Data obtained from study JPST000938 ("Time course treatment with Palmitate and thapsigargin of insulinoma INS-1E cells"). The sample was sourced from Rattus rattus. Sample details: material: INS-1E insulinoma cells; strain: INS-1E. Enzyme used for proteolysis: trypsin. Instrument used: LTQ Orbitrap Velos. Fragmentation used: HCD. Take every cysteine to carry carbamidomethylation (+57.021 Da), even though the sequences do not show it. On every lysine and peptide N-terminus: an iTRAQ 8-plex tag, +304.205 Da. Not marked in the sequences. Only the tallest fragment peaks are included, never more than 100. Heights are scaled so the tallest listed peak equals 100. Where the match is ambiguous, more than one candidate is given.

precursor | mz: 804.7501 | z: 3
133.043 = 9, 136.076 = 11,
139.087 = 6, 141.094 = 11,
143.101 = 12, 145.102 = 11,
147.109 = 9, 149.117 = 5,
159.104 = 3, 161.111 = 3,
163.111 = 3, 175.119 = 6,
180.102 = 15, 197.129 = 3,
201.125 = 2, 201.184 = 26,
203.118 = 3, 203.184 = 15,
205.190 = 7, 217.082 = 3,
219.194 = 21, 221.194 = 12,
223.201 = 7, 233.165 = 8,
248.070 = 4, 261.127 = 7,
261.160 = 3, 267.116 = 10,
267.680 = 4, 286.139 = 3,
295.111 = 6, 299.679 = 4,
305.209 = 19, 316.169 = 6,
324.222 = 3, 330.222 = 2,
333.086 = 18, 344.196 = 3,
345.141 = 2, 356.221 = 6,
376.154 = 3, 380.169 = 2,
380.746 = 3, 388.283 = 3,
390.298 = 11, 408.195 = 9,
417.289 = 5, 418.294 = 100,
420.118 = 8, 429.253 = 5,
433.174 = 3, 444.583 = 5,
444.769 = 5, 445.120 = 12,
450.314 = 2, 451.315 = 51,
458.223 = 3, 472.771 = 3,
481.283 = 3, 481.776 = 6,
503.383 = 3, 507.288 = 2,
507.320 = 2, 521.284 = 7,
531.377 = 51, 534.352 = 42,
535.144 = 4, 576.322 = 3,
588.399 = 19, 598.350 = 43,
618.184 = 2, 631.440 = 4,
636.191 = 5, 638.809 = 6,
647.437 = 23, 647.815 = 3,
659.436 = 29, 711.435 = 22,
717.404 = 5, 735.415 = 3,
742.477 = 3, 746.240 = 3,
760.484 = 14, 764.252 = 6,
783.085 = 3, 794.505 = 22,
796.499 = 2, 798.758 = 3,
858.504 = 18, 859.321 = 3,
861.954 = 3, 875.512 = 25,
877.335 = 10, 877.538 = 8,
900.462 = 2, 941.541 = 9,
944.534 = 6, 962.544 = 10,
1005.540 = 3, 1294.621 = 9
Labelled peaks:
451.315: y1
598.350: y2
299.679: y2++
711.435: y3
356.221: y3++
858.504: y4
1005.540: y5
418.294: b1
531.377: b2
588.399: b3
659.436: b4
760.484: b5
875.512: b6
962.544: b7
1294.621: b10
534.352: y2-CH4SO
267.680: y2-CH4SO++
647.437: y3-CH4SO
324.222: y3-CH4SO++
794.505: y4-CH4SO
941.541: y5-CH4SO
742.477: b5-H2O
944.534: b7-H2O
390.298: a1
503.383: a2
631.440: a4
217.082: TD internal
233.165: FL-CO internal
248.070: SC internal
261.127: LM[+15.9949] internal
261.160: FL internal
267.116: M[+15.9949]F-CO internal
286.139: GDL internal
295.111: M[+15.9949]F internal
333.086: CGD internal
345.141: GATD internal
376.154: DLM[+15.9949] internal
408.195: LM[+15.9949]F internal
420.118: DSCG internal
433.174: GDLM[+15.9949] internal
521.284: LM[+15.9949]FL internal
133.043: immonium C(cam)
305.209: cleaved tag
Possible sequences:
#1 IIGATDSCGDLM[+15.9949]FLM[+15.9949]K, secure, 99%
Modified residues: oxidation on M12 and oxidation on M15 | Chemical formula: C90[13C]14H174N24[15N]2O32S3 | Precursor error: -3.1 ppm | Backbone bonds with an ion: 13 of 15 | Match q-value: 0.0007 | Neutral mass: 2411.228 Da | Residues whose order the peaks leave open: C8-D10